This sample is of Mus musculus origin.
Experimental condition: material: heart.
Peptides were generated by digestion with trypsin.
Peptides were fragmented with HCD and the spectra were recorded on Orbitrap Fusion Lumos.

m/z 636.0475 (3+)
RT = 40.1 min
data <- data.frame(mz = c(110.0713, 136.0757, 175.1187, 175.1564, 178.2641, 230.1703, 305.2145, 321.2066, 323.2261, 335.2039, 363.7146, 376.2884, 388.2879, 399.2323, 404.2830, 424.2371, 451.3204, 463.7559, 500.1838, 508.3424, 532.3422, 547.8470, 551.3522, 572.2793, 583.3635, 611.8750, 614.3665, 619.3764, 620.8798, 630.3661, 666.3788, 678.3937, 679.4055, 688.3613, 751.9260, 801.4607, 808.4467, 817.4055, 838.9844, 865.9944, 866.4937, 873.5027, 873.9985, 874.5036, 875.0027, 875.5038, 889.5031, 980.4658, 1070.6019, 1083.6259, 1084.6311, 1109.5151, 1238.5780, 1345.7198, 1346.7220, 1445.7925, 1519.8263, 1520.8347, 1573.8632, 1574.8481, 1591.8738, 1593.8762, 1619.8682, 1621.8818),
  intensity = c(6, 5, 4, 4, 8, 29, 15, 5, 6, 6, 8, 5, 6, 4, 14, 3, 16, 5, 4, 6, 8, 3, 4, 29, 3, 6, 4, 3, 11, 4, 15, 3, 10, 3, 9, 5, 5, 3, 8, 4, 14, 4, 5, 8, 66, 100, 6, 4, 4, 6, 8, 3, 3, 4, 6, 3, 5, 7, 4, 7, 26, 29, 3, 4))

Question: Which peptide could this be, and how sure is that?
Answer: [TMTpro]-VFDK[TMTpro]EGNGK[TMTpro]
Posterior probability: 99%
Competing matches: none close

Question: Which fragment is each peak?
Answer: y1 = 451.32, intact tag = 305.21, b3 = 666.38, b1 = 404.28, y6 2+ = 620.88, y4 = 679.41, y8 2+ = 751.93, y2 = 508.34, y6-H2O 2+ = 611.88, a1 = 376.29, y5 = 808.45, b2 = 551.35, b5 2+ = 614.37, p-NH3 3+ = 630.37, y7 2+ = 678.39

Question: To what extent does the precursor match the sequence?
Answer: The computed m/z is 636.0453; the error is therefore +3.4 ppm.

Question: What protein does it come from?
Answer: Myosin light chain 6B (Myl6b, Q8CI43), residues 151 to 159.

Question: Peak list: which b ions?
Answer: b1, b2, b3 and b5.